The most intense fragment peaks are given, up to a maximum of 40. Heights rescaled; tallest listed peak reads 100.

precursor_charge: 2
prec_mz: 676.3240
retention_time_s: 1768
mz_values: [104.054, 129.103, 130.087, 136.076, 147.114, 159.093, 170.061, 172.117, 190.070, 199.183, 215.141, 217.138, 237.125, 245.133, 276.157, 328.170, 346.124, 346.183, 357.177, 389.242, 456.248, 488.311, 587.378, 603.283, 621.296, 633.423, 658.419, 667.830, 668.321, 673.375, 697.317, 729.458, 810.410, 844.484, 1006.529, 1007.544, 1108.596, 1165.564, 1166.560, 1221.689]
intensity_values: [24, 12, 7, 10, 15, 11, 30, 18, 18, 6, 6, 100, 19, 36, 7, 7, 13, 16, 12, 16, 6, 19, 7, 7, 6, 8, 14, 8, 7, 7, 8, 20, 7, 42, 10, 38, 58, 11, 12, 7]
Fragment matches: 147.114 (y1+ +K); 697.317 (y6+); 810.410 (y7+ +I); 1165.564 (y10+ +Q[Ammonia-loss]IM); 129.103 (y1-H2O+); 130.087 (y1-NH3+); 104.054 (imm(M)); 136.076 (imm(Y)); 159.093 (imm(W)); 1166.560 (y10+ isotope)
Top candidate: WQ[Ammonia-loss]IMINGESYK (30%)
Neutral mass: 1350.633 Da

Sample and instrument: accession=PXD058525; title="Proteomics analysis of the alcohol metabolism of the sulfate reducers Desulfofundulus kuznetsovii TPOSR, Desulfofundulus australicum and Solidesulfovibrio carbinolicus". The sample: material: cells; genotype: wild type; treatment: electron donor: ethanol; dose: 20 mM; medium: sulfate basal medium with cobalt and vitamin B12; time: mid-exponential phase. Proteins were cut into peptides with trypsin. How were the spectra acquired? On Orbitrap Exploris 480, using HCD.